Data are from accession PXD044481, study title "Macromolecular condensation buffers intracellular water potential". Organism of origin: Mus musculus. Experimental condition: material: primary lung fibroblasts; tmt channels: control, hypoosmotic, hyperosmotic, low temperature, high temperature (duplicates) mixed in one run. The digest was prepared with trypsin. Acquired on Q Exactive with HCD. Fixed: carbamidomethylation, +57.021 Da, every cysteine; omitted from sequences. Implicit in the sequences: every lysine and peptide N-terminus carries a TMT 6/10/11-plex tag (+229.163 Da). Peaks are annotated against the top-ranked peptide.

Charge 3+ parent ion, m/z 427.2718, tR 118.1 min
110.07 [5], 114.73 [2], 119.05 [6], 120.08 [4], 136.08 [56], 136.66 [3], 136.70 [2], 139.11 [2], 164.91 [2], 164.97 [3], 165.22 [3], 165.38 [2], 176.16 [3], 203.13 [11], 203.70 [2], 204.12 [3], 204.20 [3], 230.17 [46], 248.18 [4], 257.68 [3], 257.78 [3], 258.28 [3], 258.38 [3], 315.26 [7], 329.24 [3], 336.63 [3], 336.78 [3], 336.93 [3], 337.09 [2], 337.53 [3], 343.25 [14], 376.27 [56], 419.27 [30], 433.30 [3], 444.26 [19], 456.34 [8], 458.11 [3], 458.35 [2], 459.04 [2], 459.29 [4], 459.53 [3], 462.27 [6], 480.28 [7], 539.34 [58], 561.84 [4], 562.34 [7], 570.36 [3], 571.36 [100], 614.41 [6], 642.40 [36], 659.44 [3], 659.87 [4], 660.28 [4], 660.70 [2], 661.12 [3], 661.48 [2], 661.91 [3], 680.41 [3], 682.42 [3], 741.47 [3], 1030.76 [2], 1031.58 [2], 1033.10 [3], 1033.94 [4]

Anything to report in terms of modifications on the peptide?
No, there is none to report.

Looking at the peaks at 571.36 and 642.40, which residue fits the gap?
A difference of 71.04 is observed; it matches alanine (A), residue mass 71.04.

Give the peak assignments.
- 376.27: y1
- 539.34: y2
- 343.25: b1
- 456.34: b2
- 571.36: b3
- 642.40: b4
- 741.47: b5
- 315.26: a1
- 614.41: a4
- 136.08: Y immonium
- 230.17: whole tag

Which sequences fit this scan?
LLDAVYK, 0.85 / ILDAVYK, 0.10
I/L variants: identical fragment masses.

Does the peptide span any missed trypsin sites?
Zero missed sites.

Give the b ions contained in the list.
b1, b2, b3, b4 and b5.